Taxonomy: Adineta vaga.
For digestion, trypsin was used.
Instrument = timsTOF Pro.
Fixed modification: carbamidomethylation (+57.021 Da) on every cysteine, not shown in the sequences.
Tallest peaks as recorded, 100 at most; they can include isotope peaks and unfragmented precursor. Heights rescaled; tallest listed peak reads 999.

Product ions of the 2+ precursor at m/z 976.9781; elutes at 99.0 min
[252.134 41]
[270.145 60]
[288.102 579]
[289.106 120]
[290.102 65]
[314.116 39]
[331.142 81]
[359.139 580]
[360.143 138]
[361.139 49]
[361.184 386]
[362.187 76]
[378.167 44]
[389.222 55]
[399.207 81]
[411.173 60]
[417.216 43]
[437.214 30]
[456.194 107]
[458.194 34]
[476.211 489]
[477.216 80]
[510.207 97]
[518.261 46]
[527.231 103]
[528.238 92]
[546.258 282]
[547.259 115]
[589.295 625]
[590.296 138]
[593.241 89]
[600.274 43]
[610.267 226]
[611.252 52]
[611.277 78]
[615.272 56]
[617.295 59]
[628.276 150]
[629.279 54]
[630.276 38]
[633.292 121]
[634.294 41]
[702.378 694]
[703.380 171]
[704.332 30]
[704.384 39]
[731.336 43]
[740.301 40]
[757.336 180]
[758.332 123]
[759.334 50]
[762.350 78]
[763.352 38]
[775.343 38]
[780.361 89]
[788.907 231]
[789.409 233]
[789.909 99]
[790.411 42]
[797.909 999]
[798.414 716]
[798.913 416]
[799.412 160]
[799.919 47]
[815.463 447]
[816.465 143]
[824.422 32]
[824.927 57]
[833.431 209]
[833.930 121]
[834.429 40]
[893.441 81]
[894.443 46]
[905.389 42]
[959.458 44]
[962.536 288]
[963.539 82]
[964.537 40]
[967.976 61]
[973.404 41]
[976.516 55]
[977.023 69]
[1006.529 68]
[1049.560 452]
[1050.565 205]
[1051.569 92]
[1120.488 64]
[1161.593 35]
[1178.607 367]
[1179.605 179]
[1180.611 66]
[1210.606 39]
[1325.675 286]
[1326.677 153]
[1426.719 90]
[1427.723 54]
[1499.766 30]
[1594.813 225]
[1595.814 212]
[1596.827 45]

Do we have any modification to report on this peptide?
Yes. Present: acetylation on the N-terminus.

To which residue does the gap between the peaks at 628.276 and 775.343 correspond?
Gap of 147.067 observed, consistent with residue mass 147.068 for phenylalanine (F).

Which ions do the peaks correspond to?
361.184: y3 +GER
476.211: y4 +D
589.295: y5 +L
702.378: y6 +L
815.463: y7 +L
962.536: y8 +F
1049.560: y9 +S
1178.607: y10 +E
1325.675: y11 +F
1426.719: y12 +T
1594.813: y14 +PA
797.909: y14^2
833.431: y15^2 +A
288.102: b2 +[+42.0106]-MN
359.139: b3 +A
456.194: b4 +P
527.231: b5 +A
628.276: b6 +T
775.343: b7 +F
458.194: y4-H2O
1161.593: y10-NH3
788.907: y14-H2O^2
824.422: y15-H2O^2
510.207: b5-NH3
610.267: b6-H2O
611.252: b6-NH3
757.336: b7-H2O
973.404: b9-H2O
1120.488: b10-H2O
331.142: a3
967.976: precursor-H2O^2
252.134: int. PAT-H2O
270.145: int. PAT
378.167: int. TFE
417.216: int. PATF
546.258: int. PATFE
633.292: int. PATFES
289.106: b2 M+1
360.143: b3 M+1
362.187: y3 M+1
477.216: y4 M+1
547.259: int. PATFE M+1
590.296: y5 M+1
629.279: b6 M+1
634.294: int. PATFES M+1
703.380: y6 M+1
704.384: y6 M+2
789.409: y14-H2O^2 M+1
789.909: y14-H2O^2 M+2
790.411: y14-H2O^2 M+3
798.414: y14^2 M+1
798.913: y14^2 M+2
799.412: y14^2 M+3
816.465: y7 M+1
824.927: y15-H2O^2 M+1
833.930: y15^2 M+1
834.429: y15^2 M+2
963.539: y8 M+1
964.537: y8 M+2
1050.565: y9 M+1
1051.569: y9 M+2
1179.605: y10 M+1
1180.611: y10 M+2
1326.677: y11 M+1
1427.723: y12 M+1
1595.814: y14 M+1
1596.827: y14 M+2

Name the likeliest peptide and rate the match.
#1 [+42.0106]-MNAPATFESFLLLDGER, 0.99

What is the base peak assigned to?
At m/z 797.909: y14^2, corresponding to the last 14 residues (PATFESFLLLDGER), charge 2+.

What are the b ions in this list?
b2, b3, b4, b5, b6 and b7.